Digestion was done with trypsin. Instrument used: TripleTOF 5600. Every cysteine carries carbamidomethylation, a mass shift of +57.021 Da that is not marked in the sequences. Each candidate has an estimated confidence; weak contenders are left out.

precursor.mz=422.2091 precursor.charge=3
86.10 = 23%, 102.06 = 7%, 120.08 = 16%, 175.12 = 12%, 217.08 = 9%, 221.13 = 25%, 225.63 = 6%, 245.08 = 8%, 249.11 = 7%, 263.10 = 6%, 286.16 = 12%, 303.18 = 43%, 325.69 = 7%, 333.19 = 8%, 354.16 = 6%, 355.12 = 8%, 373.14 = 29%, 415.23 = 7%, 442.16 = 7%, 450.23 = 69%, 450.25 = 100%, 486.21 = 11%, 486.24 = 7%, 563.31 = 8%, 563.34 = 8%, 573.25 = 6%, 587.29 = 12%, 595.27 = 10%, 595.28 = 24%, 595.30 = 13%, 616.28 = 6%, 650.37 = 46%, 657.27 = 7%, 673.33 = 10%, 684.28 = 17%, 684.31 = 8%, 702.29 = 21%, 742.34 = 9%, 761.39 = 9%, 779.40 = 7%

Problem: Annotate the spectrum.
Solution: 175.12 (y1 +R), 303.18 (y2 +Q), 450.25 (y3 +F), 563.34 (y4 +L), 650.37 (y5 +S), 325.69 (y5^2), 779.40 (y6 +E), 245.08 (b2 +DE), 373.14 (b3 +Q), 702.29 (b6 +LES), 761.39 (y6-H2O), 684.28 (b6-H2O), 217.08 (a2), 86.10 (imm. L/I), 102.06 (imm. E), 120.08 (imm. F)

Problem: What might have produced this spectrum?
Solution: DEQLESLFQR
Assignment confidence: 99%

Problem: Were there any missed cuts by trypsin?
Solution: No site was missed.

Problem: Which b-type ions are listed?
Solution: b2, b3 and b6.